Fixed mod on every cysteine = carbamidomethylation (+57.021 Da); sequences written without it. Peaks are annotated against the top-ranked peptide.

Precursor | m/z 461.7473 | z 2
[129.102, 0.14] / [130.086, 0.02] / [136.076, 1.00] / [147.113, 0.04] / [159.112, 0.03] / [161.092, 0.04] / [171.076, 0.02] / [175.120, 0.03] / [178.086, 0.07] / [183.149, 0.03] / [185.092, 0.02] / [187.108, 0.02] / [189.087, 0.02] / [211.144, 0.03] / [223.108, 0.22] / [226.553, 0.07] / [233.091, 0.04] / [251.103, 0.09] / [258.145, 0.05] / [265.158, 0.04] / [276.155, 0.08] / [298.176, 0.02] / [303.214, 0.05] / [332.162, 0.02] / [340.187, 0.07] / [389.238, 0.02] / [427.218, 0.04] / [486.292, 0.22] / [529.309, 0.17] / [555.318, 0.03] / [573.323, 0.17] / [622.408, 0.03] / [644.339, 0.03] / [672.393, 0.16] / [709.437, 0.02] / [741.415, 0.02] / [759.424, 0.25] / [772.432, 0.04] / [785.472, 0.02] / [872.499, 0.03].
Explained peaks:
ion	m/z
y1	147.113
y2	276.155
y3	389.238
y4	486.292
y5	573.323
y6	672.393
y7	759.424
b2	251.103
y1-H2O	129.102
y1-NH3	130.086
y2-H2O	258.145
y5-H2O	555.318
y7-H2O	741.415
b2-H2O	233.091
b3-H2O	332.162
a2	223.108
internal SV-CO	159.112
internal PL-CO	183.149
internal SP	185.092
internal SV	187.108
internal PL	211.144
internal SPL	298.176
internal PLE	340.187
internal SPLE	427.218
Y immonium	136.076
Call: YSVSPLEK, probability 0.99
Modified residues: none
Elemental formula: C42H67N9O14
Calculated mass: 921.4807 Da
Precursor error: -0.8 ppm
Cleavages seen: 7 of 7
Protein match: DNA-directed RNA polymerase subunit alpha (rpoA, H9UD69)
Residues: 25-32
Protein's organism: Fervidobacterium pennivorans
Observed mass: 921.480 Da
Residues the ladder does not order: none

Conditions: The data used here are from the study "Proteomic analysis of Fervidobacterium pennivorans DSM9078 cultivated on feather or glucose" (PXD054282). The origin of the sample is Fervidobacterium pennivorans DSM 9078. Proteins were cut into peptides with trypsin. Mass spectrometer: Orbitrap Exploris 480.